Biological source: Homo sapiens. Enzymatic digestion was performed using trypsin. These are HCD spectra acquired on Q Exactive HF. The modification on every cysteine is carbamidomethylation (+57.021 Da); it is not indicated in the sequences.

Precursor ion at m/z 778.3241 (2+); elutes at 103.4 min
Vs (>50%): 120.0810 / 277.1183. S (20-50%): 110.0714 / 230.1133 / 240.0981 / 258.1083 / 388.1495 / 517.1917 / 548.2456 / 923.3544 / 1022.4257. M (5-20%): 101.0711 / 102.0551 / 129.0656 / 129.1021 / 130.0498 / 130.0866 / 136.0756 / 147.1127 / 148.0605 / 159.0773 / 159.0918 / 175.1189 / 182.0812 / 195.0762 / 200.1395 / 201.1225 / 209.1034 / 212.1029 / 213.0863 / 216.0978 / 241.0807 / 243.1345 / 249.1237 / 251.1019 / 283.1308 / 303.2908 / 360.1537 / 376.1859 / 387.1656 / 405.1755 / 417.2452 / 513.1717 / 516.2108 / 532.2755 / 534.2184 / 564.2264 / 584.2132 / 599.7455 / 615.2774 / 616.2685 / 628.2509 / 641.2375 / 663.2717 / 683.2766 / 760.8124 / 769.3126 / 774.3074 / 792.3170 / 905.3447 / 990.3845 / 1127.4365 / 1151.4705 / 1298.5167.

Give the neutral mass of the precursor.
Multiplying (m/z − 1.00728) by 2 gives a neutral mass of 1554.634 Da.

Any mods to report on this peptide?
No, nothing to report.

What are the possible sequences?
QEFEVMEDHAGTY
Confidence: very strong

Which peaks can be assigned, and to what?
a1 101.0711 | imm(E) 102.0551 | imm(H) 110.0714 | imm(F) 120.0810 | int(AG) 129.0656 | imm(Y) 136.0756 | int(GT) 159.0773 | y1 182.0812 | int(HA) 209.1034 | a2 230.1133 | b2-H2O 240.0981 | b2-NH3 241.0807 | int(EF-CO) 249.1237 | b2 258.1083 | int(EF) 277.1183 | y2 283.1308 | int(FEV) 376.1859 | b3-H2O 387.1656 | b3-NH3 388.1495 | b3 405.1755 | int(MEDH) 513.1717 | b4-H2O 516.2108 | b4-NH3 517.1917 | b4 534.2184 | y5 548.2456 | b9-H2O^2+ 564.2264 | b10-H2O^2+ 599.7455 | b5-H2O 615.2774 | b11-H2O^2+ 628.2509 | y6 663.2717 | p-H2O^2+ 769.3126 | y7-H2O 774.3074 | y7 792.3170 | y8-H2O 905.3447 | y8 923.3544 | b8-H2O 990.3845 | y9 1022.4257 | b9-H2O 1127.4365 | y10 1151.4705